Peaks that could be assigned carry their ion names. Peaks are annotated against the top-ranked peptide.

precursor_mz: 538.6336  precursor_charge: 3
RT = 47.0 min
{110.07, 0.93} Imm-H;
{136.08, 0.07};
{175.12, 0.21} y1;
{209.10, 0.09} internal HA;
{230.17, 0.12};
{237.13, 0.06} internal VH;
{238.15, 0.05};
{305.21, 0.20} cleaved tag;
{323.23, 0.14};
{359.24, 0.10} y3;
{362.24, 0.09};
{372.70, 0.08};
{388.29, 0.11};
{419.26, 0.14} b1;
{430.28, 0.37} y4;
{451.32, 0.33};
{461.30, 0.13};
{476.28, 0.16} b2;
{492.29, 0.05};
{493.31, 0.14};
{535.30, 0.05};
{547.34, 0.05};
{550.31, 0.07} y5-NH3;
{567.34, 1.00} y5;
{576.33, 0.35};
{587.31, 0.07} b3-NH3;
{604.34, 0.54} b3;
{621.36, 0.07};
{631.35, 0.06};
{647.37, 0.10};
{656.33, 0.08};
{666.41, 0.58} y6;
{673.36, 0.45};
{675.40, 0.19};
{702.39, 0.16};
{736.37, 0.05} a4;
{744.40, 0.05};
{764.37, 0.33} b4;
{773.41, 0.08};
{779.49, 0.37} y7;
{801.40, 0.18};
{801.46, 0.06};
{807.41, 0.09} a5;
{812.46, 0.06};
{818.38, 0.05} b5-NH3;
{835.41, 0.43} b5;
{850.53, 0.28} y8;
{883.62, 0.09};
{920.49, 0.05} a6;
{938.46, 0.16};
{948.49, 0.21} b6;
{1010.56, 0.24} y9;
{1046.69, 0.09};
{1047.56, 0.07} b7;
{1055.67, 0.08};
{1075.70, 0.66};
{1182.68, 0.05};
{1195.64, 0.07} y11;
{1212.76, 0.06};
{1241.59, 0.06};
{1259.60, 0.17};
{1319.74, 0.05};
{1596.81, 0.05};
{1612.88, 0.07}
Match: [+304.2071]-NGQC[+57.0215]ALVHAALR - 0.99
Formula: C62[13C]7H117N21[15N]2O19S; Calculated monoisotopic mass: 1612.8792 Da; Precursor mass error: -0.2 ppm; Share of listed intensity explained: 58%; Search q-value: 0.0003; Source protein: Protein TANC2 (Tanc2, F1LTE0); Position in protein: 950-961; Taxon: Rattus norvegicus; Measured neutral mass: 1612.879 Da; Residues the ladder does not order: A10-L11

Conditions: The specimen is from Rattus norvegicus. Conditions of this sample: material: hippocampus; time: young adult (8 weeks old at start); tmt mix: ethanol gavage and water gavage rats; fraction: 4. The digestion used trypsin. Mass spectrometer used: Q Exactive HF.